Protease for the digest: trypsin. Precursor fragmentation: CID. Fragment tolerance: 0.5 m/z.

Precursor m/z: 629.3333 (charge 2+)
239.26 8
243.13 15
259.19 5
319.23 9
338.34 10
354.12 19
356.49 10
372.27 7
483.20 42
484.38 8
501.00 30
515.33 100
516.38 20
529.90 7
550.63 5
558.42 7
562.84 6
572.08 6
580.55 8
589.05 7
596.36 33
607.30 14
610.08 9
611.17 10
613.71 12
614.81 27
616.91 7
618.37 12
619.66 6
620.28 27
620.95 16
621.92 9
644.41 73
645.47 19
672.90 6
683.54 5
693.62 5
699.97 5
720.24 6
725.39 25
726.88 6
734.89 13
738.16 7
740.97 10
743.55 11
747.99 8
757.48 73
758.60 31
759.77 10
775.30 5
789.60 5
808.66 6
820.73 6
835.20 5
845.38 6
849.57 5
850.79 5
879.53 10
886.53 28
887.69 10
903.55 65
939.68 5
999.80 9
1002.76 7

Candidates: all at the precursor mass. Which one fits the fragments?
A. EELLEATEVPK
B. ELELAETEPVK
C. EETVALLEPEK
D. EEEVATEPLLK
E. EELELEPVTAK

EELELEPVTAK, labeled E.

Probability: 99%
Labelled peaks: y5 at 515.33 | y6 at 644.41 | y7 at 757.48 | b4-H2O at 483.20 | b5-H2O at 596.36 | y7 13C at 758.60 | y8 at 886.53 | parent-H2O^2 at 620.28 | b6-H2O at 725.39 | y5 13C at 516.38 | y6 13C at 645.47 | b3-H2O at 354.12 | y8 13C at 887.69 | y3 at 319.23 | b4-H2O 13C at 484.38 | b3 at 372.27 | b2 at 259.19